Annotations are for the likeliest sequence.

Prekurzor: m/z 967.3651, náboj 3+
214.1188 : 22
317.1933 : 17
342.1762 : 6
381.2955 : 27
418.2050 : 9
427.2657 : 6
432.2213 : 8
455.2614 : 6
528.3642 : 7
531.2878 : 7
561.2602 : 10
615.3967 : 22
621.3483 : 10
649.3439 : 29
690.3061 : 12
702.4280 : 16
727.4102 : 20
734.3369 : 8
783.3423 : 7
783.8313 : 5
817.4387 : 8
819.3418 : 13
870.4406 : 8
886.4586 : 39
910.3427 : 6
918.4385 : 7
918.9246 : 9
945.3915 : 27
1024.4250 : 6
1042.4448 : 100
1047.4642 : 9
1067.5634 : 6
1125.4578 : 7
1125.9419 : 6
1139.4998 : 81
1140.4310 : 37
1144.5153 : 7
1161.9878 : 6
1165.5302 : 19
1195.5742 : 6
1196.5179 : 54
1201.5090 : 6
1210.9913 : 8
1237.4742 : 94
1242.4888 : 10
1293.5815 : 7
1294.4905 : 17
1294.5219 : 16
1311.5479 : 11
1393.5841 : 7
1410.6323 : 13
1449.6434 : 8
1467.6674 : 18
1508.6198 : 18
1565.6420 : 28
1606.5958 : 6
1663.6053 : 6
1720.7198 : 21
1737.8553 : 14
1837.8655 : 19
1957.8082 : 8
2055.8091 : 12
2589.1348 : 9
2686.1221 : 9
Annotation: 317.1933 y3 +AAR; 432.2213 y4 +D; 561.2602 y5 +E; 690.3061 y6 +E; 819.3418 y7 +E; 1140.4310 y10 +PGS[Phospho]; 1237.4742 y11 +P; 1294.4905 y12 +G; 214.1188 b3 +AAA; 342.1762 b5 +AG; 455.2614 b6 +L; 649.3439 b8 +GH; 817.4387 b10 +PA; 1606.5958 b17; 1663.6053 b18 +G; 945.3915 y9-H3PO4; 1042.4448 y10-H3PO4; 1139.4998 y11-H3PO4; 1196.5179 y12-H3PO4; 1311.5479 y13-H3PO4; 886.4586 b11-H3PO4; 1393.5841 b16-H3PO4; 1508.6198 b17-H3PO4; 1565.6420 b18-H3PO4; 427.2657 a6; 621.3483 a8
Peptide: AAAAGLGHPAS[Phospho]PGGS[Phospho]EDGPPGS[Phospho]EEEDAAR - near certain, 98%
Elemental formula: C108H169N34O54P3 | Monoisotopic mass: 2899.0736 Da | Protein match: AT-rich interactive domain-containing protein 3A (ARID3A, Q99856) | Location: 67-95 | Taxon: Homo sapiens | Order taken from the database: A4-G5, G7-H8, P9-A10, S11-D17, P20-S22, A27-R29

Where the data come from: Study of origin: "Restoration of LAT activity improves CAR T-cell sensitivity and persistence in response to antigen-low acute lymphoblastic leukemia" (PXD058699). The biological material was derived from Homo sapiens. Proteolytic enzyme: trypsin. MS/MS acquired on Q Exactive HF-X. These are deconvoluted peaks, so an ion of higher charge, the precursor included, can appear at its 1+ m/z.